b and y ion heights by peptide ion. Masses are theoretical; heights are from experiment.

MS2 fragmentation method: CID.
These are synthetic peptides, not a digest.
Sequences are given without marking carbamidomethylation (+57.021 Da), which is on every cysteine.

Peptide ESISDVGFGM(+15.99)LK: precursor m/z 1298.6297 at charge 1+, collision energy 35
407.232	3	y3
464.254	16	y4
532.225	1	b5
611.322	8	y5
631.293	3	b6
668.344	57	y6
688.315	3	b7
767.412	100	y7
835.383	7	b8
882.439	13	y8
892.405	5	b9
969.471	21	y9
1039.440	8	b10
1082.555	12	y10
1152.524	9	b11
1169.587	20	y11

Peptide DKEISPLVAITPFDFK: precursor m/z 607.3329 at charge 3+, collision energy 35
187.090	1	b3++
205.108	1	y3++
244.129	3	b2
278.642	1	y4++
287.148	1	b5++
294.181	11	y2
327.168	6	y5++
335.674	1	b6++
373.172	1	b3
377.692	12	y6++
392.216	4	b7++
409.208	3	y3
434.234	11	y7++
441.750	20	b8++
469.753	15	y8++
477.269	44	b9++
486.256	14	b4
519.287	15	y9++
533.811	75	b10++
556.277	5	y4
573.288	8	b5
575.829	18	y10++
584.335	87	b11++
624.355	4	y11++
653.329	75	y5
667.871	4	y12++
670.341	4	b6
706.395	3	b13++
724.413	2	y13++
754.377	100	y6
763.909	8	b14++
783.425	20	b7
788.935	13	y14++
837.443	3	b15++
852.982	1	y15++
867.461	38	y7
882.493	24	b8
938.498	22	y8
953.530	32	b9
1037.567	1	y9
1066.614	7	b10
1167.662	2	b11

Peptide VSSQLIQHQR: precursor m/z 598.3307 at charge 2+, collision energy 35
175.119	4	y1
187.108	3	b2
274.140	1	b3
303.178	32	y2
341.193	2	y5++
402.198	6	b4
440.236	66	y3
447.246	1	b8++
461.764	15	y7++
505.281	89	y8++
511.275	4	b9++
515.282	17	b5
548.797	66	y9++
568.295	100	y4
628.366	12	b6
681.379	91	y5
756.425	8	b7
794.463	49	y6
893.484	25	b8
922.522	11	y7
1009.554	11	y8
1021.543	14	b9
1096.586	2	y9

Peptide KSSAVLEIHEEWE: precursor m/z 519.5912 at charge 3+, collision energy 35
148.060	1	y1
152.087	1	b3++
216.134	1	b2
237.140	1	b5++
303.166	1	b3
334.140	9	y2
358.203	1	b7++
365.146	1	y5++
374.203	1	b4
421.688	1	y6++
463.182	4	y3
473.272	3	b5
483.274	4	b9++
486.209	2	y7++
542.751	1	y8++
547.796	1	b10++
586.356	1	b6
592.225	1	y4
592.285	1	y9++
612.317	24	b11++
671.320	2	y11++
705.357	100	b12++
715.398	1	b7
729.284	1	y5
828.483	1	b8
842.368	1	y6
965.541	1	b9
971.411	1	y7
1084.495	1	y8
1094.584	1	b10
1223.627	1	b11

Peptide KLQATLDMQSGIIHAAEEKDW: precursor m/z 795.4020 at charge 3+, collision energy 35
242.186	5	b2
289.134	1	y4++
320.124	18	y2
328.211	1	b6++
370.245	6	b3
389.174	1	y6++
441.282	10	b4
448.219	21	y3
451.244	2	b8++
493.222	31	y8++
515.273	3	b9++
542.330	10	b5
549.764	19	y9++
558.790	3	b10++
577.262	30	y4
587.300	7	b11++
606.306	4	y10++
634.817	19	y11++
655.414	14	b6
678.333	16	y12++
700.384	4	b13++
706.304	29	y5
742.362	7	y13++
768.914	72	b14++
770.441	68	b7
777.341	54	y6
804.432	41	b15++
807.883	41	y14++
839.951	45	b16++
848.378	53	y7
865.396	30	y15++
901.481	15	b8
904.472	86	b17++
921.938	26	y16++
968.993	98	b18++
972.462	45	y17++
985.437	70	y8
1007.981	67	y18++
1029.540	13	b9
1033.041	100	b19++
1072.010	49	y19++
1090.554	35	b20++
1098.521	33	y9
1116.572	7	b10
1128.552	92	y20++
1173.593	19	b11
1211.605	4	y10
1268.627	10	y11
1286.677	23	b12
1355.659	11	y12
1399.761	27	b13
1483.718	2	y13
1536.820	1	b14
1607.857	1	b15
1614.758	2	y14
1678.895	1	b16
1729.785	1	y15
1807.937	1	b17
1842.869	1	y16
1943.917	1	y17

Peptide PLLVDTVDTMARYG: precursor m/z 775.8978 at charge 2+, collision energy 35
239.103	1	y2
324.228	9	b3
395.204	9	y3
407.182	1	y7++
423.297	7	b4
466.241	6	y4
507.240	1	y9++
538.324	12	b5
564.753	1	y10++
597.281	6	y5
614.287	1	y11++
639.371	4	b6
656.850	38	b12++
670.829	1	y12++
698.329	13	y6
727.371	3	y13++
738.382	100	b13++
738.440	100	b7
813.356	24	y7
853.467	11	b8
912.424	12	y8
954.514	2	b9
1013.472	16	y9
1085.555	1	b10
1128.499	26	y10
1156.592	2	b11
1227.567	15	y11
1312.693	2	b12
1340.651	12	y12
1453.736	1	y13